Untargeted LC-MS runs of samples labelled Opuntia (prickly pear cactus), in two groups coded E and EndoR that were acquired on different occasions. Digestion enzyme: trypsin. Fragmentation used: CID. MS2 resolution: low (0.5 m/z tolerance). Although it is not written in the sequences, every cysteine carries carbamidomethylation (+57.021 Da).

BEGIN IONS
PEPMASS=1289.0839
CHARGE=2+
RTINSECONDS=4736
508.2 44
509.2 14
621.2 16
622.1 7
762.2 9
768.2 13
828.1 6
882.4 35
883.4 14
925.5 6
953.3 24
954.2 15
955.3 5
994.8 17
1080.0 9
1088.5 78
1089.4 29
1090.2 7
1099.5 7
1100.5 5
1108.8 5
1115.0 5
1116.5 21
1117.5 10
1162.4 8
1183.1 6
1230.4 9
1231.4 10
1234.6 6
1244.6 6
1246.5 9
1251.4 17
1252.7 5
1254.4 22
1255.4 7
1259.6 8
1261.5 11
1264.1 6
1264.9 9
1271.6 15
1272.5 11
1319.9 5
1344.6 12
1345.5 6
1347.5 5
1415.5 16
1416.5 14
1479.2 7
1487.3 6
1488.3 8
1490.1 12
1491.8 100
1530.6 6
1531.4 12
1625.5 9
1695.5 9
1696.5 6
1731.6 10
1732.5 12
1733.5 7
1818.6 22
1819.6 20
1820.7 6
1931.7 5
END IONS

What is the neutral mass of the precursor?
2576.153 Da, which is the difference m/z − 1.00728 multiplied by 2.

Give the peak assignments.
* 508.2 = y4
* 621.2 = y5 +I
* 768.2 = y6 +F
* 882.4 = y7 +N
* 953.3 = y8 +A
* 1116.5 = y9 +Y
* 1230.4 = y10 +N
* 1344.6 = y11 +N
* 1415.5 = y12 +A
* 1530.6 = y13 +D
* 1731.6 = y15 +SN
* 1818.6 = y16 +S
* 1931.7 = y17 +L
* 1162.4 = b11
* 1347.5 = b13 +AN
* 1695.5 = b16 +NYA
* 1099.5 = y9-NH3
* 828.1 = b8-H2O
* 509.2 = y4 iso1
* 622.1 = y5 iso1
* 883.4 = y7 iso1
* 954.2 = y8 iso1
* 1100.5 = y9-NH3 iso1
* 1117.5 = y9 iso1
* 1345.5 = y11 iso1
* 1416.5 = y12 iso1
* 1696.5 = b16 iso1
* 1732.5 = y15 iso1
* 1819.6 = y16 iso1

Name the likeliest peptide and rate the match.
AGDTWDLSSNDANNYANFIGYIR
Certainty: 0.99
Competing matches: none

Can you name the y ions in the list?
y4, y5, y6, y7, y8, y9, y10, y11, y12, y13, y15, y16 and y17.